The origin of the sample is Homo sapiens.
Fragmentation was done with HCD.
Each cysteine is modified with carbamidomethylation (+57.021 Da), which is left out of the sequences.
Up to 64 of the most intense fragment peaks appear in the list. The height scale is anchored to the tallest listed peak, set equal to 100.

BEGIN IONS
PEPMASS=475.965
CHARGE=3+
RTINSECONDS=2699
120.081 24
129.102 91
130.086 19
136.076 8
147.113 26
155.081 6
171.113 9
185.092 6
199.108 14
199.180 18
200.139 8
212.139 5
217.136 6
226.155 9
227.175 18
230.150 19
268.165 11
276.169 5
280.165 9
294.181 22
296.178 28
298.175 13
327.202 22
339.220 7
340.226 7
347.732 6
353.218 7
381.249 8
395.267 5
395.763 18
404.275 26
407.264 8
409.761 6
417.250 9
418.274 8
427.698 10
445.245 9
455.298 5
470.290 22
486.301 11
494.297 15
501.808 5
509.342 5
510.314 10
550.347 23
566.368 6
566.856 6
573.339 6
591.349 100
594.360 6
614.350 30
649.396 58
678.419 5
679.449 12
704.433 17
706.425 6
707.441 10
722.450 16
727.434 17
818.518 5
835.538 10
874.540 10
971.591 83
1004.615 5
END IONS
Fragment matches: y1 at 147.11, y2 at 294.18, y3 at 407.26, y4 at 494.30, y5 at 591.35, y5^2+ at 296.18, y6 at 704.43, y8 at 874.54, y9 at 971.59, y9^2+ at 486.30, y10^2+ at 550.35, y12^2+ at 649.40, b2 at 226.16, b3 at 327.20, b4 at 455.30, b7 at 722.45, b8 at 835.54, b8^2+ at 418.27, b10^2+ at 510.31, b11^2+ at 566.86, y1-H2O at 129.10, y1-NH3 at 130.09, y2-H2O at 276.17, y5-H2O at 573.34, b5-NH3^2+ at 268.17, b7-NH3^2+ at 353.22, b8-NH3 at 818.52, b8-NH3^2+ at 409.76, parent-NH3^3+ at 470.29, internal PG at 155.08, internal GL at 171.11, internal PS at 185.09, internal PT at 199.11, internal LL-CO at 199.18, internal TK-H2O at 212.14, internal LL at 227.18, internal TK at 230.15, internal LPS-H2O at 280.17, internal LPS at 298.18, internal PGLL at 381.25, internal PSLF at 445.25, internal PTKPGL at 594.36, Imm-F at 120.08
Rank 1: KPTKPGLLPSLFK - 0.99
Modified residues: none
Molecular formula: C69H116N16O16
Calculated mass: 1424.8755 Da
From protein: Protein Z-dependent protease inhibitor (SERPINA10, Q9UK55)
Protein's organism: Homo sapiens
Observed mass: 1424.873 Da
Order not shown by the fragments: G6-L7